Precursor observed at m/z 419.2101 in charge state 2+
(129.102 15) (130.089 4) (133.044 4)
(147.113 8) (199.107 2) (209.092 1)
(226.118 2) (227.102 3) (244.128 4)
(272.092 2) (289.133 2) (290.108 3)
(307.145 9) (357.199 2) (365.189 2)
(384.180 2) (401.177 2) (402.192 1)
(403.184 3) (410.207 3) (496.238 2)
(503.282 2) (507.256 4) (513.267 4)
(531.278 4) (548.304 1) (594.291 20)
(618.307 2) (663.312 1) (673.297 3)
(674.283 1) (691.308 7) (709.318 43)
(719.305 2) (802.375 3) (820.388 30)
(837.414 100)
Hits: {"KDSSLC[Carbamidomethyl]K": "99%"}
Elemental formula: C33H60N10O13S; Mass error: -0.7 ppm; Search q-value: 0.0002; Source protein: Serotransferrin (TF, P02787); Residues: 509-515; Organism: Homo sapiens; Observed mass: 836.406 Da; Order not shown by the fragments: S4-L5
Peak identities: 129.102 is y_1-H2O, 133.044 is immonium C(cam), 147.113 is y_1, 226.118 is b_2-H2O, 227.102 is b_2-NH3, 244.128 is b_2, 289.133 is y_5-NH3++, 307.145 is y_2, 403.184 is internal DSSL, 410.207 is p-H2O++, 503.282 is a_5, 507.256 is y_4, 513.267 is b_5-H2O, 531.278 is b_5, 594.291 is y_5, 663.312 is a_6, 673.297 is b_6-H2O, 674.283 is b_6-NH3, 691.308 is b_6, 709.318 is y_6, 837.414 is p

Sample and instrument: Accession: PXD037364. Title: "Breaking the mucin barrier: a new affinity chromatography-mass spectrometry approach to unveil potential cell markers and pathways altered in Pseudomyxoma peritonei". Organisms in this study: Homo sapiens and Trypanosoma cruzi cruzi. Proteolysis: trypsin. Run on TripleTOF 6600.